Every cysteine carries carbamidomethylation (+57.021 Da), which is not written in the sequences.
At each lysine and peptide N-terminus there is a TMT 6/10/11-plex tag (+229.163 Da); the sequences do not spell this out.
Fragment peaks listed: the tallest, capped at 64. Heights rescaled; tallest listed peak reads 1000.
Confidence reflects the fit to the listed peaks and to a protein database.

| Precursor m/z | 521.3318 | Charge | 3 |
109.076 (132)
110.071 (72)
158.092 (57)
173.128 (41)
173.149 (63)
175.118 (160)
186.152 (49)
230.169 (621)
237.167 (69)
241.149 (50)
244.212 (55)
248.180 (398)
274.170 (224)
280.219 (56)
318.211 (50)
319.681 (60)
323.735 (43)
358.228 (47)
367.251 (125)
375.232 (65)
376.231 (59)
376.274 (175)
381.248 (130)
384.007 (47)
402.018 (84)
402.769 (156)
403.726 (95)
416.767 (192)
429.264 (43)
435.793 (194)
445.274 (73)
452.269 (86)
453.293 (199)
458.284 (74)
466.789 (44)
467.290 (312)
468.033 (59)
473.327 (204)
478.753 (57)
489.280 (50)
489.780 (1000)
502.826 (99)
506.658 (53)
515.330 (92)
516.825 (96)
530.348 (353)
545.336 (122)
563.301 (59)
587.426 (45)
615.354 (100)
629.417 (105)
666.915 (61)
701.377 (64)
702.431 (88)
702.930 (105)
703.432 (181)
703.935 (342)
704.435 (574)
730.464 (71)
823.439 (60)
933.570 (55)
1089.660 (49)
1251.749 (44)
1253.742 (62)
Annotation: 376.274 (y1 +K), 473.327 (y2 +P), 237.167 (y2++), 530.348 (y3 +G), 629.417 (y4 +V), 730.464 (y5 +T), 587.426 (b1 +K), 381.248 (b3++ +SS), 416.767 (b4++ +A), 933.570 (b5 +T), 467.290 (b5++), 516.825 (b6++ +V), 1089.660 (b7 +G), 545.336 (b7++), 458.284 (b5-H2O++), 515.330 (parent-H2O+++), 230.169 (intact tag)
Peptide call: KSSATVGPK
Assignment confidence: near certain
Modifications: only the fixed ones | Chemical formula: C61[13C]12H127N14[15N]3O19 | Calculated monoisotopic mass: 1560.9808 Da | Mass error: -4.6 ppm | Matched intensity: 32% | Protein match: Histone H2AX (H2ax, P27661) | Location: 120-128 | Species: Mus musculus | Neutral mass: 1560.974 Da

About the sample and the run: The sample was taken from Mus musculus. The sample: material: CD4+ T cell blasts; extract: streptavidin affinity purification; mixed: p110δ-AviTag vs control pull-down, unstimulated vs TCR-stimulated. Protease: trypsin. Note that the data were acquired on Q Exactive Plus with HCD fragmentation.